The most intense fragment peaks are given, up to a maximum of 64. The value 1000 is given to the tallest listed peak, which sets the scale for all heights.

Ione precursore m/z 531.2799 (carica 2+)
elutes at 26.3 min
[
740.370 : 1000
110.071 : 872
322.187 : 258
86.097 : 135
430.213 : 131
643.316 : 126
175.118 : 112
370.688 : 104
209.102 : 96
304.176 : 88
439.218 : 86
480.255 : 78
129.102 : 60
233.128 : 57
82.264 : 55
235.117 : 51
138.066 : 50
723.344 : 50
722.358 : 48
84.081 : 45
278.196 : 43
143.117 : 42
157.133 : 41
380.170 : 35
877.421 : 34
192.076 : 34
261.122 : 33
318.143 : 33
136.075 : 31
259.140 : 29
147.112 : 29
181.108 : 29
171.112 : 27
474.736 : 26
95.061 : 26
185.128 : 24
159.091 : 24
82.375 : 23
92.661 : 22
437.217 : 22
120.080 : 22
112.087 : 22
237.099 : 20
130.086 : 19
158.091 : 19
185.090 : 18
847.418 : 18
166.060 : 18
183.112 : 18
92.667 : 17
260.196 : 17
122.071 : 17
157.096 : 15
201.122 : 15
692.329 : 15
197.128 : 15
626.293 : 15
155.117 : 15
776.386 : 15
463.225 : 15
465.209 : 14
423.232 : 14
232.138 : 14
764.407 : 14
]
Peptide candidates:
  LAHPYGFTR, 99%
PTMs: none
Formula: C50H72N14O12
Calculated mass: 1060.5454 Da
Share of listed intensity explained: 82%
Backbone bonds with an ion: 7 of 8
Neutral mass: 1060.545 Da
Annotation: immonium L/I (86.097), immonium H (110.071), immonium R-NH3 (112.087), immonium F (120.080), immonium Y (136.075), a2 (157.133), y1-NH3 (158.091), y1 (175.118), int. AH-CO (181.108), b2 (185.128), int. AH (209.102), int. PY-CO (233.128), int. HP (235.117), y2-NH3 (259.140), int. PY (261.122), b3-H2O (304.176), int. PYG (318.143), b3 (322.187), y6²⁺ (370.688), y3 (423.232), y7-H2O²⁺ (430.213), y7²⁺ (439.218), y4-NH3 (463.225), int. PYGF (465.209), y8²⁺ (474.736), y4 (480.255), y5-NH3 (626.293), y5 (643.316), y6-H2O (722.358), y6-NH3 (723.344), y6 (740.370), y7 (877.421)

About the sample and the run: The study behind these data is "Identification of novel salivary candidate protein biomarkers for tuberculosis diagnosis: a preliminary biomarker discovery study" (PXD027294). The sample analysed here came from Homo sapiens. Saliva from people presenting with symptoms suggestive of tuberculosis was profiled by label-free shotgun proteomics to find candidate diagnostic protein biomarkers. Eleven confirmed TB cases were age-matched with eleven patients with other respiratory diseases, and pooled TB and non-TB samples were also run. Recorded for this sample: material: saliva. Digestion: trypsin. Mass spectrometer: Q Exactive. Fragmentation method: HCD.